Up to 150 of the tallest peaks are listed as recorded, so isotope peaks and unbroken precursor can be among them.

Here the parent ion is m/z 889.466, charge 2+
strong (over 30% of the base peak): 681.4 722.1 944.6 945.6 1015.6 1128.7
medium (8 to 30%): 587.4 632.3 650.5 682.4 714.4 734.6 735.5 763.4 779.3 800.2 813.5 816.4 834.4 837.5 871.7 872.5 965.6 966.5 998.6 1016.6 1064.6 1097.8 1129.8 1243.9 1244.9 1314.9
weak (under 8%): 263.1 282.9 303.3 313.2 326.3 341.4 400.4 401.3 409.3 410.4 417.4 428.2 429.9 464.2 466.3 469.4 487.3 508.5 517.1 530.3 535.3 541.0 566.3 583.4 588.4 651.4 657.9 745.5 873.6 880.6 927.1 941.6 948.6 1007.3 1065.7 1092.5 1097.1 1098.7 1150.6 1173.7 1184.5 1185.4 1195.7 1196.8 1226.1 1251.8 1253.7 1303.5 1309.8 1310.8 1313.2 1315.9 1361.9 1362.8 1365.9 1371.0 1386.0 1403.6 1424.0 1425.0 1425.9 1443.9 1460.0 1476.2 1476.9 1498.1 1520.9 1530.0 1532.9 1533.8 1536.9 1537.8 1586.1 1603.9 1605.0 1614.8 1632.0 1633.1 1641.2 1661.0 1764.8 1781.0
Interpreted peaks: 417.4: y3, 530.3: y4, 587.4: y5, 734.6: y6, 944.6: y8, 1015.6: y9, 508.5: y9²⁺, 1128.7: y10, 1243.9: y11, 1314.9: y12, 1386.0: y13, 722.1: y14²⁺, 779.3: y15²⁺, 464.2: b5, 535.3: b6, 650.5: b7, 763.4: b8, 834.4: b9, 1603.9: b16, 998.6: y9-NH3, 632.3: b7-H2O, 745.5: b8-H2O, 816.4: b9-H2O, 1173.7: b12-H2O, 880.6: parent-H2O²⁺, 651.4: b7 iso1, 945.6: y8 iso1, 1016.6: y9 iso1, 1129.8: y10 iso1, 1244.9: y11 iso1, 1315.9: y12 iso1, 1605.0: b16 iso1
Rank 1: YGDGAADIAPIFGLNKR (99%)
Calculated monoisotopic mass: 1776.9159 Da
Bonds covered: 13 of 16
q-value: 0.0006
Protein: NH(3)-dependent NAD(+) synthetase (nadE, A6QIE0)
Location: 173-189
Observed mass: 1776.917 Da

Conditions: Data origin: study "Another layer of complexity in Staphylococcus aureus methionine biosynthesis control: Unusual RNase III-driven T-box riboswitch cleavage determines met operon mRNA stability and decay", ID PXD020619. The sample was prepared from Staphylococcus aureus subsp. aureus str. Newman. The sample: strain: Newman; material: cells; medium: chemically defined medium without methionine; treatment: methionine addition after methionine deprivation; dose: 10 mM methionine. The proteins underwent trypsin digestion. Low-resolution MS/MS; allow 0.5 m/z on fragment masses.